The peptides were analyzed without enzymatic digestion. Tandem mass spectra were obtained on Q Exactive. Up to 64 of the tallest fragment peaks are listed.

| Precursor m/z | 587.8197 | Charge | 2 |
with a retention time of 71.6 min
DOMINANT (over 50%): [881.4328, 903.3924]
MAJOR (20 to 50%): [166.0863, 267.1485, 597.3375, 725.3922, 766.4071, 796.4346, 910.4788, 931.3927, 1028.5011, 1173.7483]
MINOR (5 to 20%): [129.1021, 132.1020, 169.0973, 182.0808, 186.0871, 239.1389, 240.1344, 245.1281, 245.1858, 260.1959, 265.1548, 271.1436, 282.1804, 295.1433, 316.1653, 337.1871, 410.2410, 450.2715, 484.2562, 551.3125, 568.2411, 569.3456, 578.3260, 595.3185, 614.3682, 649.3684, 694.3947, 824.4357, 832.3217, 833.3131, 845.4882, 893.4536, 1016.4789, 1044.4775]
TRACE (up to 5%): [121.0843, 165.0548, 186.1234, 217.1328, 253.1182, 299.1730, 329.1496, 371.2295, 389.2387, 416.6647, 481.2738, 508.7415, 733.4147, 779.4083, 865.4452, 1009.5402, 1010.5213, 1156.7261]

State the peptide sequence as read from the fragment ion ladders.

Precursor record: m/z 587.8197 | charge 2+ | neutral mass 1173.625 Da.

b ladder, starting at 1.007 for a proton, read from the N-terminus:
b2 245.1281: +244.1208 = a mass that would fit F + P, or L/I + M
b3 316.1653: +71.0372 = A
b5 484.2562: +168.0909 = a mass that would fit A + P
b6 597.3375: +113.0813 = L/I
b7 725.3922: +128.0547 = Q
b8 796.4346: +71.0424 = A
b9 910.4788: +114.0442 = N
b10 1009.5402: +99.0614 = V
MH+ - H2O - last b ion: 147.08 = F

Result: <gap 244.1208>A<gap 168.0909>LQANVF, incomplete where a mass is shown. L is written for L/I.

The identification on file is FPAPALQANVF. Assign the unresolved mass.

244.1208 Da is FP, whose residues add up to 244.121.
168.0909 Da is PA, whose residues add up to 168.090.
The whole peptide comes to 1173.618 Da, against 1173.625 measured.

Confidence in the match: confident, 99%
Assignments:
- 166.09: y1
- 265.15: y2
- 245.13: b2
- 316.17: b3
- 484.26: b5
- 597.34: b6
- 725.39: b7
- 796.43: b8
- 910.48: b9
- 1009.54: b10
- 1010.52: y10-17
- 779.41: b8-17
- 893.45: b9-17
- 217.13: a2
- 569.35: a6
- 240.13: int(APA)
- 282.18: int(PAL)
- 337.19: int(PAPA)
- 410.24: int(PALQ)
- 450.27: int(PAPAL)
- 481.27: int(PALQA)
- 578.33: int(PAPALQ)
- 595.32: int(PALQAN)